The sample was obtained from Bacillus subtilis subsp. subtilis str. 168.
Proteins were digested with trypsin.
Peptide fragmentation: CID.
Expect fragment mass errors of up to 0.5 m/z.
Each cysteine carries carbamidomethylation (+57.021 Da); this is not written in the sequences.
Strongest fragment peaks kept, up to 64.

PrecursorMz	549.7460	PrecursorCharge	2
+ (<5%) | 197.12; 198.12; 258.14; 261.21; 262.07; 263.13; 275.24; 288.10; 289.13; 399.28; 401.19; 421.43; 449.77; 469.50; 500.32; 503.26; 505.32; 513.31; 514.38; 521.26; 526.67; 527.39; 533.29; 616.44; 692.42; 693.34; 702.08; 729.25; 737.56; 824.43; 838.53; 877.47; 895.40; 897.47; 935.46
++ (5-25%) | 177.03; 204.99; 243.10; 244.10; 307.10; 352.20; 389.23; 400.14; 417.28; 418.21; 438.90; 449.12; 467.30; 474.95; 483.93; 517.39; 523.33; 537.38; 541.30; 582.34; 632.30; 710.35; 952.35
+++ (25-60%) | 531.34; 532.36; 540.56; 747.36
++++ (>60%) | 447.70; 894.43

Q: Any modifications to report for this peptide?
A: No reportable modification.

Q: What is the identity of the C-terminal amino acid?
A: Lysine (K).

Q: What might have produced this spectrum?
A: GFFDDQNQK
Est. probability: 99%

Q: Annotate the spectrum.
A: 177.03 [a2]; 204.99 [b2]; 258.14 [y2-NH3]; 275.24 [y2]; 352.20 [b3]; 389.23 [y3]; 447.70 [y7^2]; 449.12 [b4-H2O]; 467.30 [b4]; 500.32 [y4-NH3]; 517.39 [y4]; 521.26 [y8^2]; 540.56 [prec-H2O^2]; 582.34 [b5]; 632.30 [y5]; 693.34 [b6-NH3]; 710.35 [b6]; 729.25 [y6-H2O]; 747.36 [y6]; 824.43 [b7]; 877.47 [y7-NH3]; 894.43 [y7]; 895.40 [y7 iso1]; 935.46 [b8-NH3]; 952.35 [b8]

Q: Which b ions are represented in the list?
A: b2, b3, b4, b5, b6, b7 and b8.

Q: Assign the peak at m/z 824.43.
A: What appears at m/z 824.43 is b7, namely the first 7 residues (GFFDDQN), charge 1+.